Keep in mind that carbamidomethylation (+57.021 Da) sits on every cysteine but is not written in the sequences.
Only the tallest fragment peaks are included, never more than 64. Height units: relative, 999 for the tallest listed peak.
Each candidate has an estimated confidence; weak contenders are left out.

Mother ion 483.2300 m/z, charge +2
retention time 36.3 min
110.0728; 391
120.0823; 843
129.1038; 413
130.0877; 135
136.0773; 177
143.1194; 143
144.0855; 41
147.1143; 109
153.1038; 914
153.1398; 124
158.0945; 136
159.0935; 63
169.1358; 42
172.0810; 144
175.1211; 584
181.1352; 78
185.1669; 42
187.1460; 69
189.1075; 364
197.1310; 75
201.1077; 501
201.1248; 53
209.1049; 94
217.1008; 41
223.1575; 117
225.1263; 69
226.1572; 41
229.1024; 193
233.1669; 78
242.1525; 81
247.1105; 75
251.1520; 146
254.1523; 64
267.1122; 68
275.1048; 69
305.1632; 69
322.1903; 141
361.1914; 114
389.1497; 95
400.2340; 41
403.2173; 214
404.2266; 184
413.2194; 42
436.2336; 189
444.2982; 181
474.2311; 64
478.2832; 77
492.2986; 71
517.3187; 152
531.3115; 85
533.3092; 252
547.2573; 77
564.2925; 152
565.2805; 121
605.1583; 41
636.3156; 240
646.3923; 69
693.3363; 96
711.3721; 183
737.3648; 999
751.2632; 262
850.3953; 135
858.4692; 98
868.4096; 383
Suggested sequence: PMTAENFR
Estimated confidence: confident
Modifications: none | Formula: C41H64N12O13S | Precursor mass error: +1.9 ppm | Share of listed intensity explained: 40% | From protein: Peptidyl-prolyl cis-trans isomerase E (PPIE, Q9UNP9) | Residues: 166-173 | Taxon: Homo sapiens
Annotated peaks:
110.0728; 391 unassigned
120.0823; 843 imm. F
129.1038; 413 unassigned
130.0877; 135 unassigned
136.0773; 177 unassigned
143.1194; 143 unassigned
144.0855; 41 unassigned
147.1143; 109 unassigned
153.1038; 914 unassigned
153.1398; 124 unassigned
158.0945; 136 y1-NH3
159.0935; 63 unassigned
169.1358; 42 unassigned
172.0810; 144 unassigned
175.1211; 584 y1
181.1352; 78 unassigned
185.1669; 42 unassigned
187.1460; 69 unassigned
189.1075; 364 unassigned
197.1310; 75 unassigned
201.1077; 501 a2
201.1248; 53 unassigned
209.1049; 94 unassigned
217.1008; 41 unassigned
223.1575; 117 unassigned
225.1263; 69 unassigned
226.1572; 41 unassigned
229.1024; 193 b2
233.1669; 78 unassigned
242.1525; 81 unassigned
247.1105; 75 unassigned
251.1520; 146 unassigned
254.1523; 64 unassigned
267.1122; 68 unassigned
275.1048; 69 unassigned
305.1632; 69 y2-NH3
322.1903; 141 y2
361.1914; 114 unassigned
389.1497; 95 unassigned
400.2340; 41 unassigned
403.2173; 214 unassigned
404.2266; 184 unassigned
413.2194; 42 unassigned
436.2336; 189 y3
444.2982; 181 unassigned
474.2311; 64 p-H2O²⁺
478.2832; 77 unassigned
492.2986; 71 unassigned
517.3187; 152 unassigned
531.3115; 85 unassigned
533.3092; 252 unassigned
547.2573; 77 unassigned
564.2925; 152 unassigned
565.2805; 121 y4
605.1583; 41 unassigned
636.3156; 240 y5
646.3923; 69 unassigned
693.3363; 96 unassigned
711.3721; 183 unassigned
737.3648; 999 y6
751.2632; 262 unassigned
850.3953; 135 y7-H2O
858.4692; 98 unassigned
868.4096; 383 y7

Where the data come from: Organism of origin: Homo sapiens. Fragmentation = HCD.